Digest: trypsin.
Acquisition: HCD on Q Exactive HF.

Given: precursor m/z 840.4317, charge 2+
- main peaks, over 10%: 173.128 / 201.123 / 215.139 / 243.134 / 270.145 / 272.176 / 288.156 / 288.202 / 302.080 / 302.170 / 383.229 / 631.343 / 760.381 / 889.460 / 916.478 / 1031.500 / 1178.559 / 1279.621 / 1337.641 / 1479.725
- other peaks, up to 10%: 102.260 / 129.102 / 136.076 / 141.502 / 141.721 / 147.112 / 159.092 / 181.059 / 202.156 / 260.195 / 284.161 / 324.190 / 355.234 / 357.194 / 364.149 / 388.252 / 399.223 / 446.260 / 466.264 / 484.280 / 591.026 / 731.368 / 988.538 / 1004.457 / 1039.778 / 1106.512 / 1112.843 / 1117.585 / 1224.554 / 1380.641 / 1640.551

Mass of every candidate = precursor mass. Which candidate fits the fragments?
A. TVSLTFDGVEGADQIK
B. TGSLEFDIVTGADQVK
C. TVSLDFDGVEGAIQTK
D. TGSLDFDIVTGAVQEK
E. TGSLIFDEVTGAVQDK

Choose A, TVSLTFDGVEGADQIK. The matched b and y ions number 12 for A, 1 for B, 5 for C, 2 for D and 1 for E.

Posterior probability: 0.90
Peak assignments:
173.128  a2
201.123  b2
1178.559  y11
1279.621  y12
1031.500  y10
916.478  y9
631.343  y6
288.156  b3
270.145  b3-H2O
760.381  y7
1479.725  y14
383.229  b4-H2O
215.139  internal LT
302.170  internal SLT
284.161  internal SLT-H2O
147.112  y1
388.252  y3
364.149  internal TFD
129.102  y1-H2O
260.195  y2
484.280  b5-H2O
731.368  y14-H2O(2+)